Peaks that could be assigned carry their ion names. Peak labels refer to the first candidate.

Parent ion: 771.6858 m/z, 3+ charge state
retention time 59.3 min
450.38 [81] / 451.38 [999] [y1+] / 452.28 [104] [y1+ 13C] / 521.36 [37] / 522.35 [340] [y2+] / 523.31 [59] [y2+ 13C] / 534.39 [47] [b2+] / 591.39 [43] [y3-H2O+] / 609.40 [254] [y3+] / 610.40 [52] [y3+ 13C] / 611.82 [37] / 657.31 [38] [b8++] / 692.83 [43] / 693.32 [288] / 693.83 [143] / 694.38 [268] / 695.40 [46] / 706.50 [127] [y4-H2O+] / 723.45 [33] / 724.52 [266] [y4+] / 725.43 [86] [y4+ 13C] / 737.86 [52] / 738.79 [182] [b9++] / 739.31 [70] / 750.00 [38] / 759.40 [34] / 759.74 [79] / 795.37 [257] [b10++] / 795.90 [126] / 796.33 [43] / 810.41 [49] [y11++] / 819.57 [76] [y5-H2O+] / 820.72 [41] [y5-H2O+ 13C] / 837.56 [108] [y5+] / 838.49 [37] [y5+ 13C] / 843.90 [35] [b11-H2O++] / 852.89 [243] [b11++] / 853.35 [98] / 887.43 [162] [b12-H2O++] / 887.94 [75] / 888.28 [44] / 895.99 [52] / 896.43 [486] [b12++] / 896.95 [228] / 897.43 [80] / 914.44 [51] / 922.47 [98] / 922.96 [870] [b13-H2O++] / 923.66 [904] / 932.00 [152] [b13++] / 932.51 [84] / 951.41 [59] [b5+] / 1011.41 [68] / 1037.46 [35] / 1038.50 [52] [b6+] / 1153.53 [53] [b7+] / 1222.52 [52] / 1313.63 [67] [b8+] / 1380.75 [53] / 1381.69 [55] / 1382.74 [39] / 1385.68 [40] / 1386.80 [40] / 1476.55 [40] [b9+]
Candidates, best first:
#1 [TMTpro]-DNC[Carbamidomethyl]PC[Carbamidomethyl]SDC[Carbamidomethyl]YLDSAK[TMTpro]	99%
PTMs: a TMTpro tag on the N-terminus, carbamidomethylation on C3, carbamidomethylation on C5, carbamidomethylation on C8 and a TMTpro tag on K14
Elemental formula: C82[13C]14H151N21[15N]4O34S3
Theoretical neutral mass: 2312.0368 Da
Mass error: -0.6 ppm
Matched intensity: 61%
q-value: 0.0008
Measured neutral mass: 2312.036 Da
Residues the ladder does not order: D1-N2, P4-C5

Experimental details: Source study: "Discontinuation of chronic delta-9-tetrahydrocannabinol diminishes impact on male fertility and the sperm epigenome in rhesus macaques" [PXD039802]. The sample was sourced from Macaca mulatta. Enzyme: trypsin. Recorded on Orbitrap Fusion. MS2 resolution: low (0.5 m/z tolerance).